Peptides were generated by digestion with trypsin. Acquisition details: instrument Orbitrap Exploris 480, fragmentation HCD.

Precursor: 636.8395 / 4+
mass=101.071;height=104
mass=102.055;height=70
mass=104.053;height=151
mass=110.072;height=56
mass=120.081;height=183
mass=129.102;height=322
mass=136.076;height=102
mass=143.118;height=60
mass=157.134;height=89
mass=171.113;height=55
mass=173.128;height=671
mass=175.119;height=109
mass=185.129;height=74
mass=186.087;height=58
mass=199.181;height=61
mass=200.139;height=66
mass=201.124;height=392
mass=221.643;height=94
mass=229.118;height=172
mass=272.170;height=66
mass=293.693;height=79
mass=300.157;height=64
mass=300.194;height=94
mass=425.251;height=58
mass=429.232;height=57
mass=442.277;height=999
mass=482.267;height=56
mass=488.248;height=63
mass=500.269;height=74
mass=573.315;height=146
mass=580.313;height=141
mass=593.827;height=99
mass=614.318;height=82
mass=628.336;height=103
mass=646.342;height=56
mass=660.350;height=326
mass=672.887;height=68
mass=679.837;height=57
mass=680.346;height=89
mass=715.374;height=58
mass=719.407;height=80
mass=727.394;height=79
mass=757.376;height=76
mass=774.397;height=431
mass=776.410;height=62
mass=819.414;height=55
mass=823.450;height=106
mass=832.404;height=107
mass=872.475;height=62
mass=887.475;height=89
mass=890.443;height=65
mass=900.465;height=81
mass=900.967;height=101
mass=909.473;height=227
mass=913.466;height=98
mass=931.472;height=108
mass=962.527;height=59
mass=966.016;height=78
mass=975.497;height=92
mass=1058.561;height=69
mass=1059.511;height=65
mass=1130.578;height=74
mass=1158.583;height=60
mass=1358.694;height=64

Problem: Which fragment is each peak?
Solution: 175.119 y1, 442.277 y4, 221.643 y4²⁺, 573.315 y5, 660.350 y6, 774.397 y7, 887.475 y8, 593.827 y11²⁺, 823.450 y15²⁺, 909.473 y17²⁺, 966.016 y18²⁺, 1058.561 y20²⁺, 201.124 b2, 300.194 b3, 429.232 b4, 500.269 b5, 614.318 b6, 727.394 b7, 1358.694 b13, 715.374 b14²⁺, 425.251 y4-NH3, 757.376 y7-NH3, 900.465 y17-H2O²⁺, 900.967 y17-NH3²⁺, 482.267 b5-H2O, 173.128 a2, 143.118 int IG-CO, 171.113 int IG, 186.087 int AN, 229.118 int VE, 300.157 int VEA, 102.055 imm(E), 104.053 imm(M), 120.081 imm(F)

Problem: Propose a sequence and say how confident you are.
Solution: SIVEANIGDVGRFAEVLNSMPAVR, confident

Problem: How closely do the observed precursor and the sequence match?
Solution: The error is +4.8 ppm, given a calculated m/z of 636.8364.

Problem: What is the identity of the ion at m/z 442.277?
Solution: The peak at m/z 442.277 is y4: the last 4 residues (PAVR), charge 1+.

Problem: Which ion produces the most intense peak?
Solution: That peak, m/z 442.277, is y4: the last 4 residues (PAVR), charge 1+.